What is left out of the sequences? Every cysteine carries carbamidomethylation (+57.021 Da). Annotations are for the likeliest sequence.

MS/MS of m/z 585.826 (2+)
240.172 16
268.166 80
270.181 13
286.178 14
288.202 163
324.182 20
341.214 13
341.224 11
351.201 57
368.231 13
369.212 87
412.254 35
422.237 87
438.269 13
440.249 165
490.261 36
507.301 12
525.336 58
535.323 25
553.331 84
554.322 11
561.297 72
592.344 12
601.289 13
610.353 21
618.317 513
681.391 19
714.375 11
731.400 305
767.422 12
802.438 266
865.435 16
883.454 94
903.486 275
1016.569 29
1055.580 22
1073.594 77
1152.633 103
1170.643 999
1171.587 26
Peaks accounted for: a3 at 240.172; b3 at 268.166; y2 at 288.202; a4 at 341.214; b4-H2O at 351.201; b4 at 369.212; a5 at 412.254; b5-H2O at 422.237; b5 at 440.249; y4 at 490.261; a6 at 525.336; b6-H2O at 535.323; b6 at 553.331; y5 at 561.297; b7-H2O at 592.344; y6-NH3 at 601.289; b7 at 610.353; y6 at 618.317; b8 at 681.391; y7-NH3 at 714.375; y7 at 731.400; y8 at 802.438; b10-H2O at 865.435; b10 at 883.454; y9 at 903.486; y10 at 1016.569; y11-H2O at 1055.580; y11 at 1073.594; p at 1170.643
Candidates, best first: {"PGLTALGASDIR": "99%"}
Mods: none
Chemical formula: C50H87N15O17
Calculated mass: 1169.6404 Da
Species: Akkermansia muciniphila
Measured neutral mass: 1169.637 Da

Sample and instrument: The sample was obtained from Akkermansia muciniphila ATCC BAA-835. The protease used was trypsin. The spectra were recorded on timsTOF Pro.